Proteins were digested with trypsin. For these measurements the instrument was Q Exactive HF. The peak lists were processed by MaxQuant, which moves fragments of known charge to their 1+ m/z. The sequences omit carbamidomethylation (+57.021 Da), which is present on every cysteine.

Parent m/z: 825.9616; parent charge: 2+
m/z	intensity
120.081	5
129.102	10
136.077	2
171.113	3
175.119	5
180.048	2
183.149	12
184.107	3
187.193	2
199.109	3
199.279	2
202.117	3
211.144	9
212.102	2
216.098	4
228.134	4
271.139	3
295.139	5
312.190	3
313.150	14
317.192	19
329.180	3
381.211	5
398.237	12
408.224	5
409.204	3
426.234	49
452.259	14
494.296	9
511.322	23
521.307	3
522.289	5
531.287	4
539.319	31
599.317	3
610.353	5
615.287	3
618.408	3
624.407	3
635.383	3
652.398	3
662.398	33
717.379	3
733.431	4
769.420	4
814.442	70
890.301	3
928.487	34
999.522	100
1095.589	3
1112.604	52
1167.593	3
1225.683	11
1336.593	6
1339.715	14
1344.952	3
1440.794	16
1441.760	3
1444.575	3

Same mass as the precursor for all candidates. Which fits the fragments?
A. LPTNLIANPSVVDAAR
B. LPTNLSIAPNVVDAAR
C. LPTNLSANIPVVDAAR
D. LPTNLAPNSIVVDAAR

Selected: A, LPTNLIANPSVVDAAR. The b and y ions that match come to 17 for A, 12 for B, 12 for C and 13 for D.

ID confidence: 99%
Fragment matches: 175.119 y1, 317.192 y3, 531.287 y5, 717.379 y7, 814.442 y8, 928.487 y9, 999.522 y10, 1112.604 y11, 1225.683 y12, 1339.715 y13, 1440.794 y14, 769.420 y15 2+, 211.144 b2, 312.190 b3, 426.234 b4, 539.319 b5, 652.398 b6, 1095.589 y11-NH3, 408.224 b4-H2O, 409.204 b4-NH3, 521.307 b5-H2O, 522.289 b5-NH3, 635.383 b6-NH3, 183.149 a2, 398.237 a4, 511.322 a5, 624.407 a6, 171.113 internal PT-CO, 184.107 internal NP-CO, 199.109 internal PT, 212.102 internal NP, 216.098 internal TN, 228.134 internal NL, 295.139 internal PTN-H2O, 313.150 internal PTN, 329.180 internal TNL, 610.353 internal PTNLIA